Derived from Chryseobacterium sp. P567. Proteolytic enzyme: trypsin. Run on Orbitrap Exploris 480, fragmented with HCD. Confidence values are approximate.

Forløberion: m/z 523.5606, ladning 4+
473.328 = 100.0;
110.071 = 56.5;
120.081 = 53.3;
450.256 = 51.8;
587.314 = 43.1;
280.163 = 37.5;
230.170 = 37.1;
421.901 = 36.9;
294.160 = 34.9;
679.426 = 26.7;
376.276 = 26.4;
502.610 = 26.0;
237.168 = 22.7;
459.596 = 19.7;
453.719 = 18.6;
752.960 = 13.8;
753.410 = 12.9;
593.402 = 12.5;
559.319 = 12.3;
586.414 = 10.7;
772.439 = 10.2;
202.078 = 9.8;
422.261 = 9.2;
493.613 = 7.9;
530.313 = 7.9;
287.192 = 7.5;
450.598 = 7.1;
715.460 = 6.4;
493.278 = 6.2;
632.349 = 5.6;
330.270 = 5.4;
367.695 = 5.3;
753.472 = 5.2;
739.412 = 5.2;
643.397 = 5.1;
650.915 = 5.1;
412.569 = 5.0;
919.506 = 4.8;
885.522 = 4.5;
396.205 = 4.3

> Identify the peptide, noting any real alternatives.
[+229.1629]-GYHFGDK[+229.1629]LELPK[+229.1629]
Match confidence: high
Alternative assignments: none close

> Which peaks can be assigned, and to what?
110.071: H immonium
120.081: F immonium
230.170: tag ion
237.168: y2++
287.192: b1
294.160: b3++
367.695: b4++
376.276: y1
396.205: b5++
421.901: b7+++
422.261: a2
450.256: b2
453.719: b6++
459.596: b8+++
473.328: y2
502.610: b9+++
530.313: internal GDK[+229.1629]
559.319: a3
586.414: y3
587.314: b3
593.402: y6++
632.349: b7++
643.397: internal GDK[+229.1629]L
650.915: y7++
679.426: y8++
715.460: y4
752.960: y9++
753.410: b9++

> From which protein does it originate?
Glutamine cyclotransferase (EU348_03015, A0A411DII5, Chryseobacterium indologenes), residues 39 to 50 (not unique: other genes encoding it, 1).

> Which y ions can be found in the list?
y1, y2, y3, y4, y6, y7, y8 and y9.

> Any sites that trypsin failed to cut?
The peptide has 1, after K7.

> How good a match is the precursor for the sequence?
0.0 ppm, based on a calculated m/z of 523.5606.